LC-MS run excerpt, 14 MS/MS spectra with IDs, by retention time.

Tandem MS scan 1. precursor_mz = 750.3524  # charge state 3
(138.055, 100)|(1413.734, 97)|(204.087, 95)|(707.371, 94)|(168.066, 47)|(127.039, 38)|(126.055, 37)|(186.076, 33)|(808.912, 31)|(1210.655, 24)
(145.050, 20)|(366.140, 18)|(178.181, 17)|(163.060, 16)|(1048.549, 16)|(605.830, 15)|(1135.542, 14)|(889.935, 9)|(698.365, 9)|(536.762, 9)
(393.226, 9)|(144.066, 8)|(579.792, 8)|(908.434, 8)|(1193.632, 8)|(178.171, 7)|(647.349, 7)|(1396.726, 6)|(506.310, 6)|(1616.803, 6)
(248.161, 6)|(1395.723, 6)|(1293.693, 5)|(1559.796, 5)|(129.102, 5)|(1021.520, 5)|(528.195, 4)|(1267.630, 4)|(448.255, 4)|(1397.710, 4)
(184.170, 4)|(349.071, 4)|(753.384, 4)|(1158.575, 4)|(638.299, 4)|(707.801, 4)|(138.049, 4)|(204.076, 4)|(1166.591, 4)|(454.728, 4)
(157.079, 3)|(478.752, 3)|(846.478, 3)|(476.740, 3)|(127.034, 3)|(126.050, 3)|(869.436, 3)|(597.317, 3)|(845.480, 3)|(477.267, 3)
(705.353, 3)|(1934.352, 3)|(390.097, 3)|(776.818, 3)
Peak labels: a2 129.102, ox HexNAc fragment 138.055, ox HexNAc fragment 144.066, ox HexNAc-2H2O 168.066, ox HexNAc-H2O 186.076, ox HexNAc 204.087, y2 248.161, ox HexHexNAc 366.140, b4 393.226, y4 477.267, b5 506.310, ox Hex2HexNAc 528.195, Y0^2+ 605.830, y6 705.353, Y1^2+ 707.371, Y2^2+ 808.912, Y3^2+ 889.935, Y0 1210.655, Y1 1413.734, Y1+Fuc 1559.796
Proposed peptide: VGVHIN[Glycan:HexNAc2Hex3Fuc1]NTQTK
Estimated confidence: fairly high, 90%
Elemental formula: C91H153N19O46 | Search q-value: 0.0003 | Protein: Contactin-associated protein-like 2 (Cntnap2, Q9CPW0) | Observed mass: 2248.035 Da

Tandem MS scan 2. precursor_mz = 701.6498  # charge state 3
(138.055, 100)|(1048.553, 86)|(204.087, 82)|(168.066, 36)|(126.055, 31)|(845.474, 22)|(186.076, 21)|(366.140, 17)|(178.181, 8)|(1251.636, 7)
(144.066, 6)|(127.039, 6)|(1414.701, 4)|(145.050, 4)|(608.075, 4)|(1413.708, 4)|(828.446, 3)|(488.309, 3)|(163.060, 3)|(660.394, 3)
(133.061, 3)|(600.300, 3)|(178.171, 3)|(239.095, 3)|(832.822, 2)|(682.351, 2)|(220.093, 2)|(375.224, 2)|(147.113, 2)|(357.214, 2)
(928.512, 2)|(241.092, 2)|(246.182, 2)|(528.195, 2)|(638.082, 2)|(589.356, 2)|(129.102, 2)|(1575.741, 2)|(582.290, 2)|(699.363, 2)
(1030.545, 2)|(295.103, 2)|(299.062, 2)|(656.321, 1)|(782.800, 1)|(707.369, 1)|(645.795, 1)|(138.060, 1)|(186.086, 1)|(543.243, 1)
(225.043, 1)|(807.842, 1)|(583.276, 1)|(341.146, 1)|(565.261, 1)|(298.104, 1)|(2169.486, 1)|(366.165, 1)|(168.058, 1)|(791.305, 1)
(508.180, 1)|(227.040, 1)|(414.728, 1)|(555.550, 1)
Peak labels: y1-H2O 129.102, ox HexNAc fragment 138.055, ox HexNAc fragment 144.066, y1 147.113, ox HexNAc-2H2O 168.066, ox HexNAc-H2O 186.076, b2 186.086, ox HexNAc 204.087, y2 246.182, b4-NH3 341.146, y3-H2O 357.214, ox HexHexNAc 366.140, y3 375.224, y4 488.309, ox Hex2HexNAc 528.195, b6-H2O 582.290, b6-NH3 583.276, y5 589.356, b6 600.300, y6 660.394, b7 699.363, Y0 845.474, Y1 1048.553, Y2 1251.636, Y4 1575.741
Proposed peptide: AN[Glycan:HexNAc3Hex4]ATIEVK
Estimated confidence: fairly high, 90%
Elemental formula: C84H143N13O48 | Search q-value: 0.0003 | Observed mass: 2101.928 Da

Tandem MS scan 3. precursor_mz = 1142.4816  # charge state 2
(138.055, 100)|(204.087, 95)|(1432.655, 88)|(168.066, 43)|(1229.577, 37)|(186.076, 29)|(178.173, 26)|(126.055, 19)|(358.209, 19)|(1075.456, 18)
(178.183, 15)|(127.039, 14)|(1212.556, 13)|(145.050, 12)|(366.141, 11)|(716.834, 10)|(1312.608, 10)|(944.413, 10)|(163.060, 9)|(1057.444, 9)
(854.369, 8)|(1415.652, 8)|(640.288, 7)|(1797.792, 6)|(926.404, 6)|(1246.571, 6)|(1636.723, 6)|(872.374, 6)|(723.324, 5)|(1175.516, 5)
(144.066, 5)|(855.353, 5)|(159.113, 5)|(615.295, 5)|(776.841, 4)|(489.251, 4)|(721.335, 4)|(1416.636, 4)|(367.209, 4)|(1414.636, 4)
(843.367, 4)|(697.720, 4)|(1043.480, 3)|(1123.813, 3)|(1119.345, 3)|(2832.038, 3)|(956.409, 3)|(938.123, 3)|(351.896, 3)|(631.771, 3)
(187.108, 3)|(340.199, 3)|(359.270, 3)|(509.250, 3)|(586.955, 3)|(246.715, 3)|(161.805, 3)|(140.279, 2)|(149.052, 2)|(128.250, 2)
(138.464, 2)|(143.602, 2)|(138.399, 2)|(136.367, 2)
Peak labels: ox HexNAc fragment 138.055, ox HexNAc fragment 144.066, a2 159.113, ox HexNAc-2H2O 168.066, ox HexNAc-H2O 186.076, b2 187.108, ox HexNAc 204.087, y3-H2O 340.199, y3 358.209, ox HexHexNAc 366.141, y4 489.251, b5 509.250, Y0^2+ 615.295, b6 640.288, Y1^2+ 716.834, y6 721.335, b7-H2O 723.324, b8-H2O 854.369, b8-NH3 855.353, b8 872.374, y9 1043.480, Y0 1229.577, Y1 1432.655, Y3 1797.792
Proposed peptide: SVAHN[Glycan:HexNAc2Hex4]MTMPNK
Estimated confidence: fairly high, 90%
Elemental formula: C90H150N18O46S2 | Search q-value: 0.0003 | Observed mass: 2282.949 Da

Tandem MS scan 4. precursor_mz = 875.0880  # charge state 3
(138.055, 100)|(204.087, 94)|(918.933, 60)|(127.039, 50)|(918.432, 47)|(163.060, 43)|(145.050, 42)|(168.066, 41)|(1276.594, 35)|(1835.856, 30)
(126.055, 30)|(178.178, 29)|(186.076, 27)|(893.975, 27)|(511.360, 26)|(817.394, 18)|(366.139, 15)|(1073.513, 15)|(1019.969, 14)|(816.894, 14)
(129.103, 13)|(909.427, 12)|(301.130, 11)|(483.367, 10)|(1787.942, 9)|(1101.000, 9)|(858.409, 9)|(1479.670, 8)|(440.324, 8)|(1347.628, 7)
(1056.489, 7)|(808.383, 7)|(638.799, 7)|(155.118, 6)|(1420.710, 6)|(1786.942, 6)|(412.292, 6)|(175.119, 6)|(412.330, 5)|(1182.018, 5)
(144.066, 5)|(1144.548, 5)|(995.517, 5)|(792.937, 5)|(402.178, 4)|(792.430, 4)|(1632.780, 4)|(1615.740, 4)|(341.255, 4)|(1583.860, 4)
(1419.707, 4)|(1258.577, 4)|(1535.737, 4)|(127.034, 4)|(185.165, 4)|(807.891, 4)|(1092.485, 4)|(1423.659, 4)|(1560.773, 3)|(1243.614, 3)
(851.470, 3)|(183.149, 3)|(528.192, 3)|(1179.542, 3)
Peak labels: y1-H2O 129.103, ox HexNAc fragment 138.055, ox HexNAc fragment 144.066, ox HexNAc-2H2O 168.066, ox HexNAc-H2O 186.076, ox HexNAc 204.087, b3 341.255, ox HexHexNAc 366.139, a4 412.330, b4 440.324, a5 483.367, b5 511.360, ox Hex2HexNAc 528.192, Y0^2+ 792.430, Y0^2+ iso1 792.937, Y1^2+ 893.975, Y2^2+ 995.517, y10-NH3 1056.489, y10 1073.513, y11 1144.548, y12 1243.614, Y0 1583.860, Y1 1786.942, Y1 iso1 1787.942
Proposed peptide: KVLVAPPSEEANTTK, glycosylated (about 1038 Da of glycan, composition uncertain), taking the precursor as the M+1 isotope peak
Estimated confidence: fairly high, 90%
Observed mass: 2622.242 Da

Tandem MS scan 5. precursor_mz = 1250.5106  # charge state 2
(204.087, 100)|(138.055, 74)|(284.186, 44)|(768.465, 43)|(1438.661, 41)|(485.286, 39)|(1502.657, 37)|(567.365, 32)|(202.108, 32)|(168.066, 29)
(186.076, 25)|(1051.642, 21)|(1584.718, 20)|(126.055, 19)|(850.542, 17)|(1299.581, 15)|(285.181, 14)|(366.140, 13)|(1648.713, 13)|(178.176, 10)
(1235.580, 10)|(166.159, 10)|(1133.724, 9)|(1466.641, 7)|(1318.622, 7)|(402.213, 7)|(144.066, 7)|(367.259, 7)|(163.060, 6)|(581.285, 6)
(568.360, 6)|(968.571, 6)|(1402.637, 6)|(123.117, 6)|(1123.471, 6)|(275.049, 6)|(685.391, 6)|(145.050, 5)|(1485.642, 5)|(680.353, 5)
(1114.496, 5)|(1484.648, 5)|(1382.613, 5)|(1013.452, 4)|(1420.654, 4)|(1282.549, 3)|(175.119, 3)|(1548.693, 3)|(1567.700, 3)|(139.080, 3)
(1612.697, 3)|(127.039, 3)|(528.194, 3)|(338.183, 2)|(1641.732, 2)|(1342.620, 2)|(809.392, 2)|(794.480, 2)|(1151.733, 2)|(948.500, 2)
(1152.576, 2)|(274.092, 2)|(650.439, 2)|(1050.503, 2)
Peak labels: ox HexNAc fragment 138.055, ox HexNAc fragment 144.066, ox HexNAc-2H2O 168.066, y1 175.119, ox HexNAc-H2O 186.076, ox HexNAc 204.087, y2 338.183, ox HexHexNAc 366.140, ox Hex2HexNAc 528.194, y4 581.285, y5 680.353, y6 809.392, y8 1013.452, y9-CH4SO 1050.503, y9 1114.496, Y0 1299.581, Y1 1502.657, Y1+Fuc 1648.713
Proposed peptide: N[Glycan:HexNAc2Hex4Fuc1]ATGM[Oxidation]EVGWYR
Estimated confidence: fairly high, 90%
Elemental formula: C102H158N18O52S | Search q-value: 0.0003 | Observed mass: 2499.007 Da

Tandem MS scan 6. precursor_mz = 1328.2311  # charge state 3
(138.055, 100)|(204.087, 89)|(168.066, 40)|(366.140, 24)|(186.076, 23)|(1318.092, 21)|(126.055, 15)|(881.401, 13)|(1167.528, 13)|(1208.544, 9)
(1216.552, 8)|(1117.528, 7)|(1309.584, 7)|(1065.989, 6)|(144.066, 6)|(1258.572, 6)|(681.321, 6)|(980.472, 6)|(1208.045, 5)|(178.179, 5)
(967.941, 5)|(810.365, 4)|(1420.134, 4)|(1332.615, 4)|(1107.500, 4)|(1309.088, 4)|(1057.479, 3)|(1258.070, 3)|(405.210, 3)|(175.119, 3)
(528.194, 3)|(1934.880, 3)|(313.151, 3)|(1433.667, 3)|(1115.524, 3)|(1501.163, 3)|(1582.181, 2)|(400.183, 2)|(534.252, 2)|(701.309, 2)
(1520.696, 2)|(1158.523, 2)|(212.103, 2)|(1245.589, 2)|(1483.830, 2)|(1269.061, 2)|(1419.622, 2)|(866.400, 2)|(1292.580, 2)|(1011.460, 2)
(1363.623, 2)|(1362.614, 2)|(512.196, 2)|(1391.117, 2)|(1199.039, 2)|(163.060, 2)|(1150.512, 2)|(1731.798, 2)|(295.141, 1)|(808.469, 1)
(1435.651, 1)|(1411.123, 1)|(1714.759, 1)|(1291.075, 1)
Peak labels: ox HexNAc fragment 138.055, ox HexNAc fragment 144.066, ox HexNAc-2H2O 168.066, y1 175.119, ox HexNAc-H2O 186.076, ox HexNAc 204.087, internal PN 212.103, internal PNT-H2O 295.141, internal PNT 313.151, ox HexHexNAc 366.140, internal PNTS 400.183, y3 405.210, ox HexHexNAcFuc 512.196, ox Hex2HexNAc 528.194, y4 534.252, y5 681.321, b7 701.309, y6 810.365, y15^2+ 866.400, y7 881.401, y8 980.472, y19-NH3^2+ 1057.479, y19^2+ 1065.989, y20^2+ 1115.524, y9 1117.528, Y0^2+ 1216.552, y10 1245.589, Y1^2+ 1318.092, y11 1332.615, Y1+Fuc^2+ 1391.117, Y2^2+ 1419.622, Y2^2+ iso1 1420.134, y12 1433.667, y13 1520.696, y15-NH3 1714.759, y15 1731.798
Proposed peptide: SDVPNTSPNSTSQHVAEFETER plus an N-glycan near 1550 Da; its composition is open, taking the precursor as the M+1 isotope peak
Estimated confidence: fairly high, 90%
Observed mass: 3981.671 Da

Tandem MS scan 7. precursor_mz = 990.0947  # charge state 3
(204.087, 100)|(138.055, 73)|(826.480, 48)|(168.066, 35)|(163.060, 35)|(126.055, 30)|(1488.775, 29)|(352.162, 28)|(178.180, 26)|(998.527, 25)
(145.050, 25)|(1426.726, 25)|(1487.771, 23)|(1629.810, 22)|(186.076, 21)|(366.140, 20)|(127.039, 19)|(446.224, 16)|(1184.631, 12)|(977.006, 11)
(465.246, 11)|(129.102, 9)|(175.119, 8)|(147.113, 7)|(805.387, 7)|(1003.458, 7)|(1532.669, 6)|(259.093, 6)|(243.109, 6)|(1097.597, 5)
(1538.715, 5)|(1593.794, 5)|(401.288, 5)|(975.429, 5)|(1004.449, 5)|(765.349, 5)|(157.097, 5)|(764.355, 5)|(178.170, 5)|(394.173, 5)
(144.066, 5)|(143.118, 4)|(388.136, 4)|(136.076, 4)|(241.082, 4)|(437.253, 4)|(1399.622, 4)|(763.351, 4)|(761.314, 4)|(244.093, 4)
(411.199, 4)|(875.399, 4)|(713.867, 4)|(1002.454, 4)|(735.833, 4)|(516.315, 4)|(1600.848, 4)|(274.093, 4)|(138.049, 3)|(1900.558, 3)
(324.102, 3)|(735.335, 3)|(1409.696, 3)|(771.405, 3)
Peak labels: internal VG-CO 129.102, ox HexNAc fragment 138.055, ox HexNAc fragment 144.066, internal VG 157.097, ox HexNAc-2H2O 168.066, y1 175.119, ox HexNAc-H2O 186.076, ox HexNAc 204.087, b2 243.109, ox HexHexNAc 366.140, y3 401.288, b4-H2O 411.199, y4 516.315, Y0^2+ 713.867, y7 826.480, y9 998.527, y10 1097.597, y11 1184.631, Y0 1426.726, Y1 1629.810
Proposed peptide: N[Glycan:HexNAc2Hex7]QSVGDPNVDLIR with an M+1 precursor
Estimated confidence: fairly high, 90%
Elemental formula: C117H195N21O67 | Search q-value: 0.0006 | Protein: Lysosome membrane protein 2 (Scarb2, O35114) | Observed mass: 2967.262 Da (M+1 peak)

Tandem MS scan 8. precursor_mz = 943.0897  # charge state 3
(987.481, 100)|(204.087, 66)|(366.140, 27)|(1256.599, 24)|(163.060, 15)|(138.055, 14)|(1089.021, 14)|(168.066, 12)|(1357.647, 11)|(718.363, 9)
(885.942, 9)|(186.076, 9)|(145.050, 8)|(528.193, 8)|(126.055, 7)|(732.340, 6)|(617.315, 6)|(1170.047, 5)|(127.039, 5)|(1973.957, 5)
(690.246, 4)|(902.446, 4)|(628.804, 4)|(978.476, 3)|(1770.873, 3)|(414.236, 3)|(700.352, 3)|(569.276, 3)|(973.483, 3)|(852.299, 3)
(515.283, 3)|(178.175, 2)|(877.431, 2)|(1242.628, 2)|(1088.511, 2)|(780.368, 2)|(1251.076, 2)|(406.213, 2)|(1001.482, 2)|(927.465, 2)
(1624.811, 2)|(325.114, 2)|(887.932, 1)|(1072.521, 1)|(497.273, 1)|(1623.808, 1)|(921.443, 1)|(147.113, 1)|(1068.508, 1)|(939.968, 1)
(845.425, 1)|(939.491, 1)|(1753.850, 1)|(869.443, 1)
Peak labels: ox HexNAc fragment 138.055, y1 147.113, ox HexNAc-2H2O 168.066, ox HexNAc-H2O 186.076, ox HexNAc 204.087, ox HexHexNAc 366.140, y3 406.213, b4 414.236, b5-H2O 497.273, b5 515.283, ox Hex2HexNAc 528.193, y4 569.276, y11^2+ 628.804, y5 732.340, Y3^3+ 780.368, y6 845.425, b9 869.443, Y0^2+ 885.942, y7 902.446, y8 973.483, Y1^2+ 987.481, y9 1088.511, Y2^2+ 1089.021, Y3^2+ 1170.047, Y4^2+ 1251.076, y11 1256.599, y12 1357.647, Y0 1770.873, Y1 1973.957
Proposed peptide: ISN[Glycan:HexNAc2Hex4]VTPADAGIYYC[Carbamidomethyl]VK with an M+2 precursor
Estimated confidence: fairly high, 90%
Elemental formula: C119H189N21O55S | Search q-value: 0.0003 | Protein: Tyrosine-protein phosphatase non-receptor type substrate 1 (Sirpa, P97797) | Observed mass: 2826.247 Da (M+2 peak)

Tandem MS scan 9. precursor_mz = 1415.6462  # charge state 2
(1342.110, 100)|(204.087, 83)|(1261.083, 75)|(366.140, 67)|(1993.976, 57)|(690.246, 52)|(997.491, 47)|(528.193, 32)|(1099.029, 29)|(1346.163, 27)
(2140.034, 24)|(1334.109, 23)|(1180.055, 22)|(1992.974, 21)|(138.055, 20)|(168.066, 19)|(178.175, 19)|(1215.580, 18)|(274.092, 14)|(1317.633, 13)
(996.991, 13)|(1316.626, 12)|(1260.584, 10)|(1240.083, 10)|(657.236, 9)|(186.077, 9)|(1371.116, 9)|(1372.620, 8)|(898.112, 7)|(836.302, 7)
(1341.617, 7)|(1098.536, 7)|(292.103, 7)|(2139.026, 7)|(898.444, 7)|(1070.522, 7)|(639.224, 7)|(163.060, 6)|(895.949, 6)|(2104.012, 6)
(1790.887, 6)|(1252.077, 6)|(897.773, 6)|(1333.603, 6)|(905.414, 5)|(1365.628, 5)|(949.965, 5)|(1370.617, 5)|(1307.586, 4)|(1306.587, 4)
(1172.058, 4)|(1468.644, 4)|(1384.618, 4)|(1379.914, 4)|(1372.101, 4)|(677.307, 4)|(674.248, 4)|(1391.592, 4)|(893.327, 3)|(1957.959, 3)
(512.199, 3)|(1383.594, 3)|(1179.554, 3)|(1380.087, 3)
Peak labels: ox HexNAc fragment 138.055, ox HexNAc-2H2O 168.066, ox HexNAc-H2O 186.077, ox HexNAc 204.087, ox HexHexNAc 366.140, ox HexHexNAcFuc 512.199, ox Hex2HexNAc 528.193, y5 677.307, y7 905.414, Y1^2+ 996.991, b9-NH3 997.491, Y2^2+ 1098.536, Y3^2+ 1179.554, y10 1215.580, Y4^2+ 1260.584, y11 1316.626, y11 iso1 1317.633, Y5^2+ 1341.617, Y1 1992.974, Y1+Fuc 2139.026
Proposed peptide: FLNVTPNVEVNVEC[Carbamidomethyl]R carrying about 1038 Da of N-glycan of unsettled composition, taking the precursor as the M+2 isotope peak
Estimated confidence: fairly high, 90%
Observed mass: 2829.278 Da

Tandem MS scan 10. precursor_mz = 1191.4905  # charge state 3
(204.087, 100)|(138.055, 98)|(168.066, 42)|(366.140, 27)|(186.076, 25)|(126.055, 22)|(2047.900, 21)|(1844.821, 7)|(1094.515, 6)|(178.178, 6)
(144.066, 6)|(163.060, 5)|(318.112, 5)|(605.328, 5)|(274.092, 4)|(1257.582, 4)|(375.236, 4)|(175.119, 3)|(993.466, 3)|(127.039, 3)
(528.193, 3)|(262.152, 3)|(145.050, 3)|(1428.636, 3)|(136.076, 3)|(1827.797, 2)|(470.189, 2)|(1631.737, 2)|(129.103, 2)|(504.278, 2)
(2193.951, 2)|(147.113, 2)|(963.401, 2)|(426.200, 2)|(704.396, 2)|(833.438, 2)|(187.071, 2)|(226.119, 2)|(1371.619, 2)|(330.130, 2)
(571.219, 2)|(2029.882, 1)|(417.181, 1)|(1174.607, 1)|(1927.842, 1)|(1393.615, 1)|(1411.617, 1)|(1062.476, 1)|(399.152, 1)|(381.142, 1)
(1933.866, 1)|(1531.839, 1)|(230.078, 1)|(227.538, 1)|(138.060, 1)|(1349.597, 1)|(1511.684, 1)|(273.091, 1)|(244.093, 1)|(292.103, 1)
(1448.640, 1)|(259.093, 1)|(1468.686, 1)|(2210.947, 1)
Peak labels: Imm-Y 136.076, ox HexNAc fragment 138.055, ox HexNAc fragment 144.066, ox HexNAc-2H2O 168.066, y1 175.119, ox HexNAc-H2O 186.076, b2 187.071, ox HexNAc 204.087, y2 262.152, b3 318.112, ox HexHexNAc 366.140, y3 375.236, b4 417.181, y4 504.278, ox Hex2HexNAc 528.193, b6-NH3 571.219, y5 605.328, y6 704.396, y7 833.438, y8 993.466, y9 1094.515, y10 1257.582, y11 1371.619, y12-NH3 1411.617, y12 1428.636, Y0 1844.821, Y1 2047.900, Y1+Fuc 2193.951
Proposed peptide: DAMVGNYTC[Carbamidomethyl]EVTELSR, glycosylated (about 1728 Da of glycan, composition uncertain)
Estimated confidence: fairly high, 90%
Observed mass: 3571.450 Da

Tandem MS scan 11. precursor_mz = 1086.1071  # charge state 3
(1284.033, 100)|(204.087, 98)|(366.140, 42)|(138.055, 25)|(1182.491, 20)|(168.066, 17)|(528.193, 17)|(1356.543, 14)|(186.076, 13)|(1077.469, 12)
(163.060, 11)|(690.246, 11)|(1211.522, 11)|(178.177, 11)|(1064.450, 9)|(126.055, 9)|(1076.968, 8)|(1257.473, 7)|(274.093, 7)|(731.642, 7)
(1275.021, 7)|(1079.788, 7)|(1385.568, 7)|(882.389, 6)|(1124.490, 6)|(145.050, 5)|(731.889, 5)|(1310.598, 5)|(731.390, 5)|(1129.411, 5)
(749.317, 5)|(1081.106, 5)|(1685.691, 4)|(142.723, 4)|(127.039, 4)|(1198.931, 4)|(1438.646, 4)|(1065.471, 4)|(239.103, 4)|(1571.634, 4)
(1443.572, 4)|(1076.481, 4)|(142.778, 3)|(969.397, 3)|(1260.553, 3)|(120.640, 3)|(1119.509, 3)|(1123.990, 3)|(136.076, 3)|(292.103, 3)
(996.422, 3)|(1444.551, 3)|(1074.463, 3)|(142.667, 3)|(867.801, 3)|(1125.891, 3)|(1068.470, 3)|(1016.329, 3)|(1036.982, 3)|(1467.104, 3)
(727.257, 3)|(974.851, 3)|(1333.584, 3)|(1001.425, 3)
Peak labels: Imm-Y 136.076, ox HexNAc fragment 138.055, ox HexNAc-2H2O 168.066, ox HexNAc-H2O 186.076, ox HexNAc 204.087, ox HexHexNAc 366.140, ox Hex2HexNAc 528.193, b6 727.257, b8 1016.329, b9 1129.411, Y0^2+ 1182.491, b10 1257.473, Y1^2+ 1284.033, b11 1356.543, Y2^2+ 1385.568, b12 1443.572, b14 1571.634
Proposed peptide: DEGDYFC[Carbamidomethyl]ELQVSGANPM[Oxidation]SSNK plus an N-glycan near 892 Da; its composition is open
Estimated confidence: fairly high, 90%
Observed mass: 3255.299 Da

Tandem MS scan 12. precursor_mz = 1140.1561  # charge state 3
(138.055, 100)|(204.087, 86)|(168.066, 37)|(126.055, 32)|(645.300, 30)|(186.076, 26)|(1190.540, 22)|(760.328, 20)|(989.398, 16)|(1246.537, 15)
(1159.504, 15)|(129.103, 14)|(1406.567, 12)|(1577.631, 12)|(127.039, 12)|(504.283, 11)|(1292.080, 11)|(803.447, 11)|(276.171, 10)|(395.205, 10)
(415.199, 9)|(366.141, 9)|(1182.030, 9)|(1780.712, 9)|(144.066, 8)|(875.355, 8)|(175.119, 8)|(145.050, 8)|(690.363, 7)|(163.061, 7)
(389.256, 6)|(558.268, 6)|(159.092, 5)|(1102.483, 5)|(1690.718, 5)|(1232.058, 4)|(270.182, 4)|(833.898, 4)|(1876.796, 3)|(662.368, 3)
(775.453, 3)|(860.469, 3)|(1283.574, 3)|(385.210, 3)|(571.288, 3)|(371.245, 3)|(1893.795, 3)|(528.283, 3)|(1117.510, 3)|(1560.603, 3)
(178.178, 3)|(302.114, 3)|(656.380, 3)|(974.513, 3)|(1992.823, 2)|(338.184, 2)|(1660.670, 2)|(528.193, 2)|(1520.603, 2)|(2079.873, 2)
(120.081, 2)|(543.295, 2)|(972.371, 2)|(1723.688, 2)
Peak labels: Imm-F 120.081, ox HexNAc fragment 138.055, ox HexNAc fragment 144.066, Imm-W 159.092, ox HexNAc-2H2O 168.066, y1 175.119, ox HexNAc-H2O 186.076, ox HexNAc 204.087, b2 276.171, internal DW 302.114, y2 338.184, ox HexHexNAc 366.141, b3-H2O 371.245, b3 389.256, y3 395.205, internal LDW 415.199, b4 504.283, ox Hex2HexNAc 528.193, internal LDWL 528.283, internal KLDW 543.295, y4 558.268, y5 645.300, a5 662.368, b5 690.363, y6 760.328, a6 775.453, b6 803.447, b7 860.469, y7 875.355, y8-NH3 972.371, b8 974.513, y8 989.398, y9 1102.483, b9-NH3 1117.510, y10 1159.504, Y0^2+ 1190.540, y11 1246.537, Y1^2+ 1292.080, y12 1406.567, y13 1520.603, y14-NH3 1560.603, y14 1577.631, y15 1690.718, y16 1876.796
Proposed peptide: FKLDWLGNC[Carbamidomethyl]SGLNDDSYGYR with an N-glycan of about 1038 Da, composition not settled
Estimated confidence: fairly high, 90%
Observed mass: 3417.446 Da

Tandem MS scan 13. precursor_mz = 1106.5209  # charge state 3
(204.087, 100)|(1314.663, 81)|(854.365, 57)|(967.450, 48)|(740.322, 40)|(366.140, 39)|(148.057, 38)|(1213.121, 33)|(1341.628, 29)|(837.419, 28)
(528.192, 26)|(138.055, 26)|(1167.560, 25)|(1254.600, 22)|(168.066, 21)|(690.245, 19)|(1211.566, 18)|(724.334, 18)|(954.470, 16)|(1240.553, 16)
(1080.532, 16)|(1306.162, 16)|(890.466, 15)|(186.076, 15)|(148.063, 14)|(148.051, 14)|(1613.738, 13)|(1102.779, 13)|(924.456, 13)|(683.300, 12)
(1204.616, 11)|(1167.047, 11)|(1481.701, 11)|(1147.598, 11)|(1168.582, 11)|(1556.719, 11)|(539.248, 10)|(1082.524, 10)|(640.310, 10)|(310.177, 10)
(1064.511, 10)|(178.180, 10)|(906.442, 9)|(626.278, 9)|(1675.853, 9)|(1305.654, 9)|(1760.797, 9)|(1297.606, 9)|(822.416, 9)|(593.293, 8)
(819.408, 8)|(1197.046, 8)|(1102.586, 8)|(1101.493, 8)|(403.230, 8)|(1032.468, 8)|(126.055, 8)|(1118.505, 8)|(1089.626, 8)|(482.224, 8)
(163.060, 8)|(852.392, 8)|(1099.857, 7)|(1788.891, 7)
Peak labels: ox HexNAc fragment 138.055, ox HexNAc-2H2O 168.066, ox HexNAc-H2O 186.076, ox HexNAc 204.087, ox HexHexNAc 366.140, y3 403.230, ox Hex2HexNAc 528.192, b6 640.310, b8-H2O 822.416, y8 890.466, b9 954.470, y11 1147.598, Y0^2+ 1213.121, Y1^2+ 1314.663
Proposed peptide: DPAGWLSINPIN[Glycan:HexNAc2Hex3]GTVDTTAVLDR
Estimated confidence: fairly high, 90%
Elemental formula: C140H225N31O61 | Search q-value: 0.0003 | Protein: Cadherin-13 (Cdh13, Q9WTR5) | Observed mass: 3316.541 Da

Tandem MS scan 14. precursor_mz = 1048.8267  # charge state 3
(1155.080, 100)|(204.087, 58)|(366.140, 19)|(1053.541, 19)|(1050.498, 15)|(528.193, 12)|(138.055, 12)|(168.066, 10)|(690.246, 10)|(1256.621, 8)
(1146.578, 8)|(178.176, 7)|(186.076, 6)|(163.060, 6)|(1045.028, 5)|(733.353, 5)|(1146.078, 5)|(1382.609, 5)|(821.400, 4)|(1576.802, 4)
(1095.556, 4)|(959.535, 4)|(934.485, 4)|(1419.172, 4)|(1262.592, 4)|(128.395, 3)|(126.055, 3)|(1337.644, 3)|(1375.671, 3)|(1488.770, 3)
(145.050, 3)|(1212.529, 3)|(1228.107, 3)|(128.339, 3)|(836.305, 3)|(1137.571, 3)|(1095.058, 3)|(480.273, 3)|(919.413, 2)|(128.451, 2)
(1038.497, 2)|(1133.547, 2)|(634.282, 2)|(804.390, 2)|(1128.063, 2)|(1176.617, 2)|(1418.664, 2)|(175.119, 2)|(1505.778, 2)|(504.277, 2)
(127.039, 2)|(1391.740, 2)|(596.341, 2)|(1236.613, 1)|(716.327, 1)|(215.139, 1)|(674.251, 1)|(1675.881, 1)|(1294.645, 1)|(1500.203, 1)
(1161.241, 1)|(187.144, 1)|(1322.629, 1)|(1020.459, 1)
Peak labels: ox HexNAc fragment 138.055, ox HexNAc-2H2O 168.066, y1 175.119, ox HexNAc-H2O 186.076, internal TL-CO 187.144, ox HexNAc 204.087, internal TL 215.139, ox HexHexNAc 366.140, y4 504.277, ox Hex2HexNAc 528.193, b6 634.282, b7-NH3 716.327, b7 733.353, b8 804.390, b9 919.413, b10 1020.459, Y0^2+ 1053.541, b11 1133.547, Y1^2+ 1155.080, Y1+Fuc^2+ 1228.107, Y2^2+ 1256.621, b12 1262.592, Y3^2+ 1337.644, b13 1375.671, Y4^2+ 1418.664, Y4^2+ iso1 1419.172, b14 1488.770
Proposed peptide: VGEYNAVADTLEIIN[Glycan:HexNAc2Hex3Fuc1]DTIR
Estimated confidence: fairly high, 90%
Elemental formula: C131H214N26O62 | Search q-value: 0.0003 | Observed mass: 3143.458 Da

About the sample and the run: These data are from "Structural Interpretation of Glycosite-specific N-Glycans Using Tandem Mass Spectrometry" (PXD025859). Conditions of this sample: organism: Mus musculus; material: brain; treatment: hexosaminidase. Cleaved with trypsin. MS instrument: Orbitrap Fusion Lumos | fragmentation: HCD.